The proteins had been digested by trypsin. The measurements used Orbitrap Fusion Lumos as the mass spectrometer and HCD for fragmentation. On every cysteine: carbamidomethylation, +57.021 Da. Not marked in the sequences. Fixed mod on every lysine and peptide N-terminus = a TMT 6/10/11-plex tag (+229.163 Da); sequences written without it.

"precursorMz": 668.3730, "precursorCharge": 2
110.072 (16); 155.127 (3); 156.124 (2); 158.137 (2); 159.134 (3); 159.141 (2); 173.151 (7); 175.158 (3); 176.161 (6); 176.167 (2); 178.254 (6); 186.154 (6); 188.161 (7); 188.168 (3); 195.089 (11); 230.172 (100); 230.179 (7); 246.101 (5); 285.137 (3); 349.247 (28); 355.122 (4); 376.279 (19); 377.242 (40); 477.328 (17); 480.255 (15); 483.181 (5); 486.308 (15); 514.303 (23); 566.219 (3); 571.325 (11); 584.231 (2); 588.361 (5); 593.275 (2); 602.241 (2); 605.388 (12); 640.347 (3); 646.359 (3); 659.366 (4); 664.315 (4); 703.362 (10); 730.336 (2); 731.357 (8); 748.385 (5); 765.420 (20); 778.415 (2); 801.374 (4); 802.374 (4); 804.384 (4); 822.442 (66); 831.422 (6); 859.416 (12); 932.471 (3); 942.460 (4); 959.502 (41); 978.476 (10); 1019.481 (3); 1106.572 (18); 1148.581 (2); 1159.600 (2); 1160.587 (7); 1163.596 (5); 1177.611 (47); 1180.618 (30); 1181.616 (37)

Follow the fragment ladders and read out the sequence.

Charge 2+ and m/z 668.3730 put the neutral mass of the precursor at 1334.731 Da.

From a start of water plus a proton (19.018), the y ions read from the C-terminal end:
y1 376.279: +357.261 = K(+229.16)
y2 477.328: +101.049 = T
y3 605.388: +128.060 = Q
y4 765.420: +160.032 = C(+57.02)
y5 822.442: +57.022 = G
y6 959.502: +137.060 = H
Step from the final y ion to the whole peptide (MH+): 376.24 = F with the terminal +229.16

b series, reading in from the N-terminus, initial value a proton (1.007):
b1 377.242: +376.235 = F with the terminal +229.16
b2 514.303: +137.061 = H
b3 571.325: +57.022 = G
b4 731.357: +160.032 = C(+57.02)
b5 859.416: +128.059 = Q
Spacing between the final b ion and MH+ minus water: 458.31 = possibly K(+229.16) + T

Matched peptide: FHGCQTK. Calculated mass: 1334.717 Da.

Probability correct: 0.99
What each peak is:
- 376.279: y1+ +K
- 477.328: y2+ +T
- 605.388: y3+ +Q
- 765.420: y4+ +C
- 822.442: y5+ +G
- 959.502: y6+ +H
- 480.255: y6++
- 377.242: b1+ +F
- 514.303: b2+ +H
- 571.325: b3+ +G
- 731.357: b4+ +C
- 859.416: b5+ +Q
- 588.361: y3-NH3+
- 942.460: b6-H2O+
- 349.247: a1+
- 486.308: a2+
- 703.362: a4+
- 831.422: a5+
- 659.366: precursor-H2O++
- 195.089: internal HG
- 355.122: internal HGC
- 483.181: internal HGCQ
- 110.072: H immonium
- 230.172: whole tag